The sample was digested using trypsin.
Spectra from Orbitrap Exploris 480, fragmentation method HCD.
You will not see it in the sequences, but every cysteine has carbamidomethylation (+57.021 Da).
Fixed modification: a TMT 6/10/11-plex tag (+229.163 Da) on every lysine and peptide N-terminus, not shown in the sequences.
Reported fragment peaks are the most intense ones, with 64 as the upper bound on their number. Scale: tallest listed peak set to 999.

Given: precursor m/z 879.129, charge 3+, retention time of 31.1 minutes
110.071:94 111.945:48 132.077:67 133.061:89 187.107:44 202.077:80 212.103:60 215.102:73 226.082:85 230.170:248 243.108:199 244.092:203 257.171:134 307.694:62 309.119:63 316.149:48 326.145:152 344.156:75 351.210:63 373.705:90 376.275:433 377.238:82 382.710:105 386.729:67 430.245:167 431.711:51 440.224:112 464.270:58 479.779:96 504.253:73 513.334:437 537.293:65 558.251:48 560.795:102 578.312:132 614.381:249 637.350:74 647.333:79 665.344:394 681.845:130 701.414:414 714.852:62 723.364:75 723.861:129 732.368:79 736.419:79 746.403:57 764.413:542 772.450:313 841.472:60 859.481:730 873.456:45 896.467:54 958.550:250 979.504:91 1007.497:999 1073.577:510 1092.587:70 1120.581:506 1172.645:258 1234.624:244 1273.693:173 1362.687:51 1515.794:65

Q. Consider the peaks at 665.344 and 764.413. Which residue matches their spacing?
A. That is a gap of 99.069, so it matches valine (V) (residue mass 99.068).

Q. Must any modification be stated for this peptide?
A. No reportable modification.

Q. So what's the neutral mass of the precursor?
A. From (m/z − 1.00728) × 3 we get 2634.365 Da.

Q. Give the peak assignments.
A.
110.071: imm H
187.107: int(SV)
215.102: int(VD)
230.170: tag ion
243.108: int(NQ)
244.092: int(DQ)
257.171: y2²⁺
307.694: y3²⁺
316.149: int(TVD)
326.145: int(STH)
344.156: int(NQT)
351.210: y4²⁺
376.275: y1
377.238: b1
386.729: y5²⁺
430.245: y6²⁺
464.270: b2
479.779: y7²⁺
513.334: y2
537.293: y8²⁺
578.312: b3
614.381: y3
637.350: y10²⁺
647.333: b4-H2O
665.344: b4
701.414: y4
736.419: a5
746.403: b5-H2O
764.413: b5
772.450: y5
841.472: y6-H2O
859.481: y6
873.456: parent-NH3³⁺
958.550: y7
979.504: a7
1007.497: b7
1073.577: y8
1092.587: a8
1120.581: b8
1172.645: y9
1234.624: b9
1273.693: y10
1362.687: b10
1515.794: y12

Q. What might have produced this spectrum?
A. FSNSVDQINQTVDVSASTHK
Estimated confidence: 0.99
Next best: nothing close